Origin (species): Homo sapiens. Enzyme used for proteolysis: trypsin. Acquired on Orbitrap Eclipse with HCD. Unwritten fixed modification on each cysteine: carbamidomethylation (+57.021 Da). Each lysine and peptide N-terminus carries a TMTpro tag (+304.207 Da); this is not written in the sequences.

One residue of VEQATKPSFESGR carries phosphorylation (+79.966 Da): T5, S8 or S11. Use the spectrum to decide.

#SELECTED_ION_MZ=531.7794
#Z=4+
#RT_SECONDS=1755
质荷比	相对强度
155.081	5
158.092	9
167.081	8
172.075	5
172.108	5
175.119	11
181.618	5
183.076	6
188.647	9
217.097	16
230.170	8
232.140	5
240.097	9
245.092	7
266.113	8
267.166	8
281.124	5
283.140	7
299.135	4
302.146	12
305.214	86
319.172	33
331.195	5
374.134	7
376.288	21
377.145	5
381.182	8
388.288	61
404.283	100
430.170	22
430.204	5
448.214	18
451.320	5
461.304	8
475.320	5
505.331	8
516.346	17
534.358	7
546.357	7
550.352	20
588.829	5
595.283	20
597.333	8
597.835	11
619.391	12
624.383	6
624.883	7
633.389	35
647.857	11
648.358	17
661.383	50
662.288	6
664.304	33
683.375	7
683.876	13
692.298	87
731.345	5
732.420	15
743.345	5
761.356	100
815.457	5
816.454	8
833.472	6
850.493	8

Localized to S8: VEQATKPS[+79.9663]FESGR. Looking at y7++ at 430.170 and b5 at 833.472, the match is with S8, not with T5. The assignment to S8 agrees with y3 at 319.172, y4 at 448.214 and y5 at 595.283, while the assignment to S11 does not.

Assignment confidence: 99%
Peak identities: {"y1": 175.119, "y2": 232.140, "y3": 319.172, "y4": 448.214, "y5": 595.283, "y7++": 430.170, "b1": 404.283, "b3": 661.383, "b4": 732.420, "b5": 833.472, "b6++": 633.389, "y1-NH3": 158.092, "y3-NH3": 302.146, "y4-H2O": 430.204, "y6-H3PO4": 664.304, "y7-H3PO4": 761.356, "y7-H3PO4++": 381.182, "y8-H3PO4++": 597.333, "y9-H3PO4++": 647.857, "y10-H3PO4++": 683.375, "b5-H2O": 815.457, "b6-H2O++": 624.383, "a1": 376.288, "a2": 505.331, "int(TK-H2O)": 516.346, "int(TK)": 534.358, "whole tag": 305.214, "y8-H3PO4++ M+1": 597.835, "b6-H2O++ M+1": 624.883, "y9-H3PO4++ M+1": 648.358}